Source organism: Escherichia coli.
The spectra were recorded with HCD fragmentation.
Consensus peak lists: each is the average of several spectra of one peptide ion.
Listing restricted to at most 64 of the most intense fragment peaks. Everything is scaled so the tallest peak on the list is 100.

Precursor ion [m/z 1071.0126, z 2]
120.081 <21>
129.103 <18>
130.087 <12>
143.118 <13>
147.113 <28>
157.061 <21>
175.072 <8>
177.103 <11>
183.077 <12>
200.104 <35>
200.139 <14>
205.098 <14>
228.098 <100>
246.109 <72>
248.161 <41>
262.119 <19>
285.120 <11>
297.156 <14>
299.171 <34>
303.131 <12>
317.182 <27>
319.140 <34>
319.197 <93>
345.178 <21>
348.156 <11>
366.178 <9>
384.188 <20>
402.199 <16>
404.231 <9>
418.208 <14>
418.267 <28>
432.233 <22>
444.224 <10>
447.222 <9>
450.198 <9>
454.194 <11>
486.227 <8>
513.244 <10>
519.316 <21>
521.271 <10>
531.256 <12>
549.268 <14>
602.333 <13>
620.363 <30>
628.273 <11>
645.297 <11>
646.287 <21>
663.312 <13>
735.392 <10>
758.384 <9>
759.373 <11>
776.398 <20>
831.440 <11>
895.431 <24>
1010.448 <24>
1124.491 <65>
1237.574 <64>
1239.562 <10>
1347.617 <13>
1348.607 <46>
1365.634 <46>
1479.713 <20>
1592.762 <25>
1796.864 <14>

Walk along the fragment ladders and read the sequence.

Precursor at m/z 1071.0126 and 2+, hence neutral mass 2140.011 Da.

y ions: C-terminus first, starting mass water plus a proton (19.018):
y1 147.113: +128.095 = K
y2 248.161: +101.048 = T
y3 319.197: +71.036 = A
y4 418.267: +99.070 = V
y5 519.316: +101.049 = T
y6 620.363: +101.047 = T
y7 735.392: +115.029 = D
y(n) 1010.448: +275.056 = an unread stretch
y(n) 1124.491: +114.043 = N
y(n) 1237.574: +113.083 = L/I
y(n) 1365.634: +128.060 = Q
y(n) 1592.762: +227.128 = possibly A + R, or L/I + N, or Q + V
y(n) 1796.864: +204.102 = possibly F + G
Intact peptide (MH+) less the final y ion: 344.15 = an unread stretch

The b ions, taken from the N-terminus, build up from a proton (1.007):
b2 175.072: +174.065 = possibly A + C, or S + S
b3 246.109: +71.037 = A
b4 345.178: +99.069 = V
b5 402.199: +57.021 = G
b6 549.268: +147.069 = F
b7 663.312: +114.044 = N
b8 776.398: +113.086 = L/I

Partial sequence: [gap 174.065]AVGFNLQLN[gap 275.056]DTTVATK. L is written for L/I.

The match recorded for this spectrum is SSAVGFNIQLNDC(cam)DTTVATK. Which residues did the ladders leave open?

- SS: calculated 174.064, observed 174.065
- DC(cam): calculated 275.058, observed 275.056
Peptide mass: 2140.011 Da (calculated).

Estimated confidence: high
Ion assignments:
- 147.113: y1
- 248.161: y2
- 319.197: y3
- 418.267: y4
- 519.316: y5
- 620.363: y6
- 735.392: y7
- 1010.448: y9
- 1124.491: y10
- 1237.574: y11
- 1365.634: y12
- 1592.762: y14
- 1796.864: y16
- 175.072: b2
- 246.109: b3
- 345.178: b4
- 402.199: b5
- 549.268: b6
- 663.312: b7
- 776.398: b8
- 129.103: y1-H2O
- 130.087: y1-NH3
- 1347.617: y12-H2O
- 1348.607: y12-NH3
- 157.061: b2-H2O
- 228.098: b3-H2O
- 384.188: b5-H2O
- 531.256: b6-H2O
- 645.297: b7-H2O
- 646.287: b7-NH3
- 758.384: b8-H2O
- 759.373: b8-NH3
- 317.182: a4
- 521.271: a6
- 177.103: int. GF-CO
- 205.098: int. GF
- 262.119: int. FN
- 319.140: int. GFN
- 418.208: int. VGFN
- 120.081: Imm-F